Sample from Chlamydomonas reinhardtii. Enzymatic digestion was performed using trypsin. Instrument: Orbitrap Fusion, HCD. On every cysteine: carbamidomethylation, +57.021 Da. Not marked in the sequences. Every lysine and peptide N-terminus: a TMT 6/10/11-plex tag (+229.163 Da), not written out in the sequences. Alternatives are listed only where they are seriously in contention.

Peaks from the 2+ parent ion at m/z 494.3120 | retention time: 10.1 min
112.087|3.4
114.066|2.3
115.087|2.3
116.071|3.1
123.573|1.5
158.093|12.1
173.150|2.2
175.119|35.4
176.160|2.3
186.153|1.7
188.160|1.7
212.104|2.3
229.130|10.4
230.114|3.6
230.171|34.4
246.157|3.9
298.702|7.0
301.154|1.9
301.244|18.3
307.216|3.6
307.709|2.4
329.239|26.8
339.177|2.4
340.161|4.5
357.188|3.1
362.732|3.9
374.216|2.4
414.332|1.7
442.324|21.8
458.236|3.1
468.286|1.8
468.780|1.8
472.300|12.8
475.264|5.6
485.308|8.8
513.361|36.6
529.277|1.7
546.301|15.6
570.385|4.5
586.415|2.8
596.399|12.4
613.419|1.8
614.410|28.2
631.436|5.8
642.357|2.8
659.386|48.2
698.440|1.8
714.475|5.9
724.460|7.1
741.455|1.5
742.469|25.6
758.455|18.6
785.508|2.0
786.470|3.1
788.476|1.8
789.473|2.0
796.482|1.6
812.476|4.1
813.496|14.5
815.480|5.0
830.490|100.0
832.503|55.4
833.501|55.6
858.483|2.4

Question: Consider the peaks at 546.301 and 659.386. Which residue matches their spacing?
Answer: The residue matching the gap of 113.085 is leucine or isoleucine (L/I), residue mass 113.084.

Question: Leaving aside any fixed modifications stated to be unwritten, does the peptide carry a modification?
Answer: Modifications to report: none.

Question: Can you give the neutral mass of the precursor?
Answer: Taking the proton mass 1.00728 off the m/z and then multiplying by 2 gives 986.609 Da.

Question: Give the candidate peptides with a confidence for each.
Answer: VLATQAR, probability 0.99

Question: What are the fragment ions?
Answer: y1 = 175.119, y2 = 246.157, y3 = 374.216, y4 = 475.264, y5 = 546.301, y6 = 659.386, b1 = 329.239, b2 = 442.324, b3 = 513.361, b4 = 614.410, b5 = 742.469, y1-NH3 = 158.093, y2-NH3 = 229.130, y3-NH3 = 357.188, y4-NH3 = 458.236, y5-NH3 = 529.277, y6-NH3 = 642.357, b4-H2O = 596.399, b5-H2O = 724.460, b6-NH3 = 796.482, a1 = 301.244, a2 = 414.332, a4 = 586.415, a5 = 714.475, p-H2O^2+ = 485.308, TQ-H2O internal = 212.104, TQ internal = 230.114, ATQ internal = 301.154, imm R-NH3 = 112.087, intact tag = 230.171

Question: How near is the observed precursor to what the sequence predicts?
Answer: The calculated m/z equals 494.3111; accordingly, the error equals +1.9 ppm.

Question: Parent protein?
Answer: Uncharacterized protein (CHLRE_07g321400v5, A0A2K3DJ22), residues 317 to 323.

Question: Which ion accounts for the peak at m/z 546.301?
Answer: The signal at m/z 546.301 corresponds to y5, namely the last 5 residues (ATQAR), charge 1+.

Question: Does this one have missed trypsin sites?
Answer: Missed cleavages: none.